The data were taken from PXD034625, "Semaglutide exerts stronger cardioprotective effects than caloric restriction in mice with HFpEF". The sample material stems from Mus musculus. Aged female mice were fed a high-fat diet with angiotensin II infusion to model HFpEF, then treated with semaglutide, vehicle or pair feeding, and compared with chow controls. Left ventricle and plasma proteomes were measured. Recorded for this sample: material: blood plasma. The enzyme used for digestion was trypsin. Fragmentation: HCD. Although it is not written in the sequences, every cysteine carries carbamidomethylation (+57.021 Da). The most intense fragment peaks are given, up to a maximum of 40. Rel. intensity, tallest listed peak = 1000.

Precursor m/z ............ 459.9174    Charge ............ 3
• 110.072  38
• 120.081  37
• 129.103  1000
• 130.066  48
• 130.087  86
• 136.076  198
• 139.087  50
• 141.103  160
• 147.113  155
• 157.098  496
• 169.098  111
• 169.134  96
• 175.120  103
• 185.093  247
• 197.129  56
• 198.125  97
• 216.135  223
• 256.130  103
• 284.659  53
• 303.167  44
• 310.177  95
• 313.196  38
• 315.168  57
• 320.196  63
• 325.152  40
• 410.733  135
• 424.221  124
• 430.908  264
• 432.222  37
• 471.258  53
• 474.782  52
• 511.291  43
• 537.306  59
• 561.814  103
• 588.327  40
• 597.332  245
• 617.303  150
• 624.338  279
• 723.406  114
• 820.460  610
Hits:
* SPASSKPVSINYK (very high, 99%)
Modifications: none | Chemical formula: C61H100N16O20 | Calculated monoisotopic mass: 1376.7300 Da | Intensity explained: 90% | Order not shown by the fragments: none
Peak identities: 129.103 (y1-18), 130.087 (y1-17), 136.076 (Imm-Y), 141.103 (internal PA-28), 147.113 (y1), 157.098 (a2), 169.098 (internal PA), 169.134 (internal PV-28), 185.093 (b2), 197.129 (internal PV), 198.125 (internal SK-18), 216.135 (internal SK), 256.130 (b3), 303.167 (internal SSK), 310.177 (y2), 315.168 (internal SIN), 325.152 (b4-18), 410.733 (y7^2), 424.221 (y3), 430.908 (y12^3), 471.258 (internal PASSK), 474.782 (y8^2), 511.291 (internal PVSIN), 537.306 (y4), 561.814 (y10^2), 588.327 (y11-18^2), 597.332 (y11^2), 624.338 (y5), 723.406 (y6), 820.460 (y7)